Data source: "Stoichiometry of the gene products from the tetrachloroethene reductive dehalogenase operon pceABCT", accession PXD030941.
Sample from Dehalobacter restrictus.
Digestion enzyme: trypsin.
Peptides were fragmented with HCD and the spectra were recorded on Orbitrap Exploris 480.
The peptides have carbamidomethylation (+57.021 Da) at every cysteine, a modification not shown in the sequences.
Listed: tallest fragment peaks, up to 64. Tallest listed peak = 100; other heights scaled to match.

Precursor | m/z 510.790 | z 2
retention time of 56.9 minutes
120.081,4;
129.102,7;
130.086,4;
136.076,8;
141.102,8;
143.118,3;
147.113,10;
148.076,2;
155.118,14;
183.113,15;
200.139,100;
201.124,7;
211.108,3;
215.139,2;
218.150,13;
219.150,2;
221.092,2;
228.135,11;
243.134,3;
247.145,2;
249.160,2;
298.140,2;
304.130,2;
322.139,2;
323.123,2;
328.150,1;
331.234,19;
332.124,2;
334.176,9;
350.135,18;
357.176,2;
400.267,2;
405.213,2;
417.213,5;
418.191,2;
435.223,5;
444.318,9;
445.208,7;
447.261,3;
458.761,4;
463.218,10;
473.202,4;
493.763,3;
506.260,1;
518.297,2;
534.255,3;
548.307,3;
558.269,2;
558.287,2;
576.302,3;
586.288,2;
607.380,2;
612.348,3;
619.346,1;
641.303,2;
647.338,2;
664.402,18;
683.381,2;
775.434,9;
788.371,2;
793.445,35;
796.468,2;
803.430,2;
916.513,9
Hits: {"NIEGYILAK": "99%"}
PTMs: none
Elemental formula: C47H77N11O14
Bond coverage: 7 of 8
Source protein: Hotdog fold thioesterase (GQ588_09755, A0A857DL87)
Position in protein: 81-89
Order not fixed by the main ion series: N1-I2
Assignments:
120.081,4 unknown;
129.102,7 y1-18;
130.086,4 y1-17;
136.076,8 imm. Y;
141.102,8 unknown;
143.118,3 unknown;
147.113,10 y1;
148.076,2 unknown;
155.118,14 unknown;
183.113,15 unknown;
200.139,100 a2;
201.124,7 y2-17;
211.108,3 b2-17;
215.139,2 internal IE-28;
218.150,13 y2;
219.150,2 unknown;
221.092,2 internal GY;
228.135,11 b2;
243.134,3 internal IE;
247.145,2 unknown;
249.160,2 unknown;
298.140,2 unknown;
304.130,2 unknown;
322.139,2 unknown;
323.123,2 unknown;
328.150,1 unknown;
331.234,19 y3;
332.124,2 internal EGY-18;
334.176,9 internal GYI;
350.135,18 internal EGY;
357.176,2 b3;
400.267,2 unknown;
405.213,2 unknown;
417.213,5 unknown;
418.191,2 unknown;
435.223,5 unknown;
444.318,9 y4;
445.208,7 unknown;
447.261,3 internal GYIL;
458.761,4 unknown;
463.218,10 internal IEGY;
473.202,4 unknown;
493.763,3 unknown;
506.260,1 unknown;
518.297,2 unknown;
534.255,3 unknown;
548.307,3 unknown;
558.269,2 unknown;
558.287,2 unknown;
576.302,3 unknown;
586.288,2 unknown;
607.380,2 y5;
612.348,3 unknown;
619.346,1 unknown;
641.303,2 unknown;
647.338,2 unknown;
664.402,18 y6;
683.381,2 unknown;
775.434,9 y7-18;
788.371,2 unknown;
793.445,35 y7;
796.468,2 unknown;
803.430,2 b7;
916.513,9 unknown